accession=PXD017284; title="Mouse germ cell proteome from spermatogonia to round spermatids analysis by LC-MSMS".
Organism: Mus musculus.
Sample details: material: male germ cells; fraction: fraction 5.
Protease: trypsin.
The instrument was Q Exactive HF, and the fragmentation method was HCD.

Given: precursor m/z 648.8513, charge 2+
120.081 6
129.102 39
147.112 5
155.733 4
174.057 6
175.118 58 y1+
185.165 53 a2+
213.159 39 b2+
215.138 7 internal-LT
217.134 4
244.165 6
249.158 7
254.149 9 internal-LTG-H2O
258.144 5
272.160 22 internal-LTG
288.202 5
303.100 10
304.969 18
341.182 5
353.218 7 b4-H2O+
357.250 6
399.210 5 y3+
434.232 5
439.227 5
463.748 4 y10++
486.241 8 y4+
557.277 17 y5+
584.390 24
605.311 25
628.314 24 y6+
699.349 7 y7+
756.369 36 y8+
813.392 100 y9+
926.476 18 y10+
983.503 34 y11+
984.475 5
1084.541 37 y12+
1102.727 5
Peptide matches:
1. VLTGLGGAAASSHR, firm
Modified residues: none
Molecular formula: C54H93N19O18
Monoisotopic mass: 1295.6946 Da
Error: -5.0 ppm
Backbone bonds with an ion: 11 of 13
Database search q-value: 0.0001
Protein match: HEAT repeat-containing protein 5B (Heatr5b, Q8C547)
Protein positions: 163-176
Organism: Mus musculus